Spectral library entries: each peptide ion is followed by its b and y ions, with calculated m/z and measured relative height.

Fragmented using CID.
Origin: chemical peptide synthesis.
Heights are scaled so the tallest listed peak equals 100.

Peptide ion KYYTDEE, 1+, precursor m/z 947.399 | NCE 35
BEGIN PEAKS
[292.166,4%] "b2"
[392.130,5%] "y3"
[455.229,28%] "b3"
[493.178,13%] "y4"
[556.277,14%] "b4"
[656.241,43%] "y5"
[671.304,100%] "b5"
[800.346,97%] "b6"
[819.304,43%] "y6"
END PEAKS

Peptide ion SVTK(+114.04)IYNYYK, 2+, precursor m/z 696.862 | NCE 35
BEGIN PEAKS
[288.155,2%] "b3"
[310.176,7%] "y2"
[473.239,10%] "y3"
[530.293,5%] "b4"
[553.287,11%] "y7 2+"
[587.282,20%] "y4"
[603.811,100%] "y8 2+"
[643.377,16%] "b5"
[653.346,2%] "y9 2+"
[750.346,42%] "y5"
[806.441,10%] "b6"
[863.430,33%] "y6"
[920.484,4%] "b7"
[1083.547,6%] "b8"
[1105.568,7%] "y7"
[1206.615,9%] "y8"
[1246.610,7%] "b9"
END PEAKS

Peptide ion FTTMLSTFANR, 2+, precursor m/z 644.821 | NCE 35
BEGIN PEAKS
[249.123,7%] "b2"
[289.162,10%] "y2"
[350.171,5%] "b3"
[360.199,21%] "y3"
[470.239,1%] "y8 2+"
[481.212,7%] "b4"
[507.267,29%] "y4"
[520.763,12%] "y9 2+"
[571.287,2%] "y10 2+"
[594.296,28%] "b5"
[608.315,35%] "y5"
[681.328,6%] "b6"
[695.347,100%] "y6"
[782.375,4%] "b7"
[808.431,49%] "y7"
[929.444,6%] "b8"
[939.472,16%] "y8"
[1000.481,5%] "b9"
[1040.519,31%] "y9"
[1114.524,3%] "b10"
[1141.567,2%] "y10"
END PEAKS

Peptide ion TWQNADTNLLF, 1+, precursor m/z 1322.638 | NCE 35
BEGIN PEAKS
[530.236,2%] "b4"
[601.273,5%] "b5"
[716.300,7%] "b6"
[722.372,3%] "y6"
[793.409,2%] "y7"
[817.348,5%] "b7"
[907.452,6%] "y8"
[931.390,8%] "b8"
[1035.510,10%] "y9"
[1044.474,75%] "b9"
[1157.559,100%] "b10"
END PEAKS

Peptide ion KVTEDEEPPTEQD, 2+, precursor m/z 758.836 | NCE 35
BEGIN PEAKS
[262.103,11%] "y2"
[391.146,5%] "y3"
[458.261,3%] "b4"
[492.194,2%] "y4"
[513.243,3%] "b9 2+"
[563.767,6%] "b10 2+"
[573.288,6%] "b5"
[589.246,75%] "y5"
[628.288,14%] "b11 2+"
[686.299,99%] "y6"
[692.317,49%] "b12 2+"
[702.330,10%] "b6"
[815.342,4%] "y7"
[831.373,100%] "b7"
[928.426,94%] "b8"
[944.384,2%] "y8"
[1025.479,4%] "b9"
[1059.411,3%] "y9"
[1126.526,20%] "b10"
[1255.569,49%] "b11"
[1289.502,1%] "y11"
END PEAKS

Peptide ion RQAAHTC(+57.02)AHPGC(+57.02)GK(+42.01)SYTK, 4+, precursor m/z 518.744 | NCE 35
BEGIN PEAKS
[248.160,4%] "y2"
[282.654,7%] "b5 2+"
[314.816,5%] "y8 3+"
[333.178,3%] "b6 2+"
[345.163,6%] "b9 3+"
[356.204,2%] "b3"
[377.514,2%] "b10 3+"
[396.521,14%] "b11 3+"
[411.224,4%] "y3"
[413.193,5%] "b7 2+"
[427.241,13%] "b4"
[443.210,6%] "y7 2+"
[448.711,17%] "b8 2+"
[449.865,5%] "b12 3+"
[468.872,1%] "b13 3+"
[469.876,3%] "y12 3+"
[471.721,2%] "y8 2+"
[498.256,12%] "y4"
[503.559,100%] "y13 3+"
[525.574,3%] "b14 3+"
[549.245,6%] "y14 3+"
[554.584,5%] "b15 3+"
[564.300,8%] "b5"
[565.767,2%] "b10 2+"
[588.777,1%] "y10 2+"
[594.278,4%] "b11 2+"
[596.603,2%] "y16 3+"
[608.939,1%] "b16 3+"
[624.296,2%] "y11 2+"
[642.621,5%] "b17 3+"
[665.348,4%] "b6"
[668.361,3%] "y5"
[702.804,3%] "b13 2+"
[704.311,9%] "y12 2+"
[725.383,19%] "y6"
[754.835,23%] "y13 2+"
[787.857,3%] "b14 2+"
[823.364,4%] "y14 2+"
[825.378,3%] "b7"
[831.373,2%] "b15 2+"
[885.413,17%] "y7"
[894.401,1%] "y16 2+"
[896.416,20%] "b8"
[912.904,1%] "b16 2+"
[942.435,17%] "y8"
[1039.488,5%] "y9"
END PEAKS

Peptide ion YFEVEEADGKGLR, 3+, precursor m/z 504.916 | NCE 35
BEGIN PEAKS
[265.674,2%] "y5 2+"
[311.139,13%] "b2"
[358.706,2%] "y7 2+"
[423.227,3%] "y8 2+"
[440.182,4%] "b3"
[487.749,7%] "y9 2+"
[537.283,14%] "y10 2+"
[539.250,2%] "b4"
[601.804,100%] "y11 2+"
[675.338,10%] "y12 2+"
END PEAKS

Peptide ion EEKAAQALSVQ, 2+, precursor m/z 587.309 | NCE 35
BEGIN PEAKS
[246.145,18%] "y2"
[259.092,4%] "b2"
[329.164,3%] "b6 2+"
[333.177,52%] "y3"
[387.187,3%] "b3"
[421.224,2%] "b8 2+"
[446.261,34%] "y4"
[458.225,18%] "b4"
[464.740,17%] "b9 2+"
[514.275,55%] "b10 2+"
[517.298,44%] "y5"
[522.788,44%] "y10 2+"
[529.262,18%] "b5"
[645.357,19%] "y6"
[657.320,25%] "b6"
[716.394,10%] "y7"
[728.357,16%] "b7"
[787.431,10%] "y8"
[841.441,84%] "b8"
[915.526,9%] "y9"
[928.473,25%] "b9"
[1027.542,100%] "b10"
[1044.568,2%] "y10"
END PEAKS

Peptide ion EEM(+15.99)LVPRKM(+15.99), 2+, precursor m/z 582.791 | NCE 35
BEGIN PEAKS
[166.053,3%] "y1"
[259.092,3%] "b2"
[294.148,5%] "y2"
[406.128,8%] "b3"
[450.249,2%] "y3"
[453.749,20%] "y7 2+"
[500.268,8%] "b8 2+"
[518.270,12%] "y8 2+"
[519.212,11%] "b4"
[547.302,100%] "y4"
[618.280,12%] "b5"
[646.370,15%] "y5"
[759.455,9%] "y6"
[871.434,6%] "b7"
[906.490,3%] "y7"
[999.529,11%] "b8"
[1035.533,15%] "y8"
END PEAKS

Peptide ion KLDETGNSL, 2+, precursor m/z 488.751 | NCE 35
BEGIN PEAKS
[219.134,32%] "y2"
[242.186,15%] "b2"
[243.632,2%] "b4 2+"
[333.177,5%] "y3"
[357.213,27%] "b3"
[379.688,1%] "b7 2+"
[390.198,11%] "y4"
[423.204,93%] "b8 2+"
[486.256,2%] "b4"
[491.246,17%] "y5"
[587.304,53%] "b5"
[620.289,12%] "y6"
[644.325,15%] "b6"
[735.316,14%] "y7"
[758.368,63%] "b7"
[845.400,100%] "b8"
END PEAKS

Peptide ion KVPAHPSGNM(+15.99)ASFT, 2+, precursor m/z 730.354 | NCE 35
BEGIN PEAKS
[228.171,3%] "b2"
[267.134,3%] "y2"
[396.261,4%] "b4"
[518.256,2%] "b10 2+"
[533.319,52%] "b5"
[553.774,12%] "b11 2+"
[572.238,1%] "y5"
[597.290,32%] "b12 2+"
[616.772,42%] "y12 2+"
[630.372,11%] "b6"
[666.306,7%] "y13 2+"
[670.824,100%] "b13 2+"
[686.281,1%] "y6"
[717.404,3%] "b7"
[774.426,2%] "b8"
[830.335,2%] "y8"
[888.469,4%] "b9"
[927.388,75%] "y9"
[1035.504,6%] "b10"
[1064.447,10%] "y10"
[1106.541,7%] "b11"
[1135.484,1%] "y11"
[1193.573,5%] "b12"
[1232.536,51%] "y12"
[1331.605,3%] "y13"
END PEAKS

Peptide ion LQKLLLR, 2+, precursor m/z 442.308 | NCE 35
BEGIN PEAKS
[175.119,4%] "y1"
[242.150,30%] "b2"
[288.203,7%] "y2"
[321.737,10%] "y5 2+"
[370.245,3%] "b3"
[385.766,7%] "y6 2+"
[401.287,18%] "y3"
[483.329,8%] "b4"
[514.371,44%] "y4"
[596.413,3%] "b5"
[642.466,100%] "y5"
[709.497,4%] "b6"
[770.525,2%] "y6"
END PEAKS